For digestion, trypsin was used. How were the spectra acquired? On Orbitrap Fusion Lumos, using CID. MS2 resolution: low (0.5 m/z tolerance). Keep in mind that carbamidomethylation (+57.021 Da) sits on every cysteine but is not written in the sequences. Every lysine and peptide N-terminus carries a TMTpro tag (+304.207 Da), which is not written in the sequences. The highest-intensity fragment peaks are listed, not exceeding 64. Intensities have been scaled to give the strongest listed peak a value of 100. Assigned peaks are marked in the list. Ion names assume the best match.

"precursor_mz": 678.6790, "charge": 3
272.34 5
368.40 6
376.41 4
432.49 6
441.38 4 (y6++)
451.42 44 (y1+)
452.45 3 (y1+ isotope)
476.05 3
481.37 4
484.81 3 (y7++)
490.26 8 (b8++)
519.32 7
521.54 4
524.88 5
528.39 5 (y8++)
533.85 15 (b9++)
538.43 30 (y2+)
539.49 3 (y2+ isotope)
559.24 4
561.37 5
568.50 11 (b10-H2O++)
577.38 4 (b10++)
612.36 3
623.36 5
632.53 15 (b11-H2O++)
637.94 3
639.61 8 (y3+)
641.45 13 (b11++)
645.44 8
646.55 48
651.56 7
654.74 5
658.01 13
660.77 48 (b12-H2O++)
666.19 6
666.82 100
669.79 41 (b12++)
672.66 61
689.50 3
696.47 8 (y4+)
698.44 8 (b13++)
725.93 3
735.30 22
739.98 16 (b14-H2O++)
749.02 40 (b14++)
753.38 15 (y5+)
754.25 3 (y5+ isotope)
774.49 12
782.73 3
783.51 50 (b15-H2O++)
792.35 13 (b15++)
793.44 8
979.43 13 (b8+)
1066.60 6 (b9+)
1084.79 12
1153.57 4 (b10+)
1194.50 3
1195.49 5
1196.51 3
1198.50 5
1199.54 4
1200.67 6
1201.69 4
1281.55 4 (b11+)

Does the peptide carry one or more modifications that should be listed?
No reportable modification.

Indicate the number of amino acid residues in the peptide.
A total of 16 residues.

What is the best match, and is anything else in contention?
SEGGGTGESSQGGTSK
Est. probability: 99%

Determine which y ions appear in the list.
y1, y2, y3, y4, y5, y6, y7 and y8.